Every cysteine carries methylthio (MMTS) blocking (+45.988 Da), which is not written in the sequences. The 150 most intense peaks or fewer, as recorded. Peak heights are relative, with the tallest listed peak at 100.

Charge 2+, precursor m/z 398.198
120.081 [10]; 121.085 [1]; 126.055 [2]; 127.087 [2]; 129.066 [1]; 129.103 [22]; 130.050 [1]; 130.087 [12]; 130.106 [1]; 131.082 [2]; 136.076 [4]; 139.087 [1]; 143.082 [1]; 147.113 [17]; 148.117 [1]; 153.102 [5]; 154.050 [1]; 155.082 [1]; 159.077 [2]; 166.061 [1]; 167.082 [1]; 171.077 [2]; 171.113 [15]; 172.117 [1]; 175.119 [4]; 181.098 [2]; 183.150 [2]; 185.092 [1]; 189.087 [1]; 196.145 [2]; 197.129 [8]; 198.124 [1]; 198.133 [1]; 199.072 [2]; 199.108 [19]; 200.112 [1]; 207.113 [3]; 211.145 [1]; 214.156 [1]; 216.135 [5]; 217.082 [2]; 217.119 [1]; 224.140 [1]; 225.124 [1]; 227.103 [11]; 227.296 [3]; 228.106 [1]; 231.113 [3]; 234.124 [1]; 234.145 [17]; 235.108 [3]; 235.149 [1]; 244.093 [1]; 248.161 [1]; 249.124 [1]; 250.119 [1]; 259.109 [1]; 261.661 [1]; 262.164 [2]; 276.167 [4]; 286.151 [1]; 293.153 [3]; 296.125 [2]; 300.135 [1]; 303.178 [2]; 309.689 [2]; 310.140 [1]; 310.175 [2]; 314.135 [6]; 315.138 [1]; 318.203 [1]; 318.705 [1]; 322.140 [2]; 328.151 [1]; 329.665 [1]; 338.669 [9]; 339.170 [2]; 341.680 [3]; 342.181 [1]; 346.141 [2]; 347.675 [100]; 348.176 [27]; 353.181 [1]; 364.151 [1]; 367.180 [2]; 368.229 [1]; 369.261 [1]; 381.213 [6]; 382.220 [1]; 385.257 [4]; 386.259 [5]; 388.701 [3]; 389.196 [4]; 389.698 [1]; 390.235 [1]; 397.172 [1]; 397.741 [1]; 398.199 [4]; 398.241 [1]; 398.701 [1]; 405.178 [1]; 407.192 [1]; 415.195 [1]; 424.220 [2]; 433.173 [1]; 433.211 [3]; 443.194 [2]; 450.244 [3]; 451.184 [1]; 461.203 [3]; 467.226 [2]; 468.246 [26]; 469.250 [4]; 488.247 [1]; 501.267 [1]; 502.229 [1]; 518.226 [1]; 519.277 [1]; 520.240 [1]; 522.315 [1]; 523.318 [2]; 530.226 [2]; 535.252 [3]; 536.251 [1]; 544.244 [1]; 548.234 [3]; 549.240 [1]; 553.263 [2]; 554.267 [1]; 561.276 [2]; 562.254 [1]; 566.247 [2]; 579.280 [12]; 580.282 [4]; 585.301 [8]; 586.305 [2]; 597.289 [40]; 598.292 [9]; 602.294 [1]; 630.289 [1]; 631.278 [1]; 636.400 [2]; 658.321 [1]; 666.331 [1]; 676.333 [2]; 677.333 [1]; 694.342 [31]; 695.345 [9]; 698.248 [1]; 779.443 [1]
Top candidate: TPESFSK (confidence 0.99)
Mods: none; Monoisotopic mass: 794.3810 Da; Backbone bonds with an ion: 6 of 6; Measured neutral mass: 794.381 Da; Residues the ladder does not order: none
Peak labels: y1 = 147.113 | y2 = 234.145 | y3 = 381.213 | y4 = 468.246 | y5 = 597.289 | y6 = 694.342 | y6 2+ = 347.675 | b2 = 199.108 | b3 = 328.151 | b5 = 562.254 | y1-H2O = 129.103 | y1-NH3 = 130.087 | y2-H2O = 216.135 | y2-NH3 = 217.119 | y5-H2O = 579.280 | y6-H2O = 676.333 | y6-H2O 2+ = 338.669 | b2-H2O = 181.098 | b3-H2O = 310.140 | b5-H2O = 544.244 | b6-H2O = 631.278 | a2 = 171.113 | precursor-H2O 2+ = 389.196 | precursor 2+ = 398.199 | internal-ES-CO = 189.087 | internal-ES-H2O = 199.072 | internal-SF-CO = 207.113 | internal-ES = 217.082 | internal-PE = 227.103 | internal-SF = 235.108 | internal-PES-H2O = 296.125 | internal-PES = 314.135 | internal-SFS = 322.140 | internal-ESF-H2O = 346.141 | internal-ESF = 364.151 | internal-ESFS = 451.184 | internal-PESF = 461.203 | internal-PESFS = 548.234 | Imm-F = 120.081 | Imm-F isotope = 121.085 | y1-H2O isotope = 130.106 | y1 isotope = 148.117 | a2 isotope = 172.117 | b2 isotope = 200.112 | internal-PE isotope = 228.106 | y2 isotope = 235.149 | internal-PES isotope = 315.138 | y6-H2O 2+ isotope = 339.170 | y6 2+ isotope = 348.176 | y3 isotope = 382.220 | precursor-H2O 2+ isotope = 389.698 | precursor 2+ isotope = 398.701 | y4 isotope = 469.250 | internal-PESFS isotope = 549.240 | y5-H2O isotope = 580.282 | y5 isotope = 598.292 | y6-H2O isotope = 677.333 | y6 isotope = 695.345

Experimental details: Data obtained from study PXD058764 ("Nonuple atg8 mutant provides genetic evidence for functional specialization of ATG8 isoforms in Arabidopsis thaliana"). Species: Arabidopsis thaliana. Sample details: strain: Col-0; material: seedlings, 7-day-old; extract: streptavidin pull-down of biotinylated proteins, on-bead trypsin digest. For digestion, trypsin was used. Tandem mass spectra were obtained on Orbitrap Exploris 480 by means of HCD fragmentation.